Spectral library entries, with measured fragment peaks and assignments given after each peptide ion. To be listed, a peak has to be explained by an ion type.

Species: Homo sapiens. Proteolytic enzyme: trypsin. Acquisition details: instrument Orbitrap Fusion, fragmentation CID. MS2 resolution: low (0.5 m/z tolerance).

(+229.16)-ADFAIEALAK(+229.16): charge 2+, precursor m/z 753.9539
301.26	12	b1
376.29	48	y1
377.28	15	y1 iso1
416.27	100	b2
417.23	39	b2 iso1
447.35	53	y2
560.33	33	y3
563.33	34	b3
564.33	17	b3 iso1
631.45	60	y4
634.33	78	b4
742.52	22	y5-H2O
745.40	54	precursor-H2O^2
760.35	28	y5
873.42	31	y6
Confidence: 90%
Could also be: (+229.16)-ADFALEALAK(+229.16) - 5%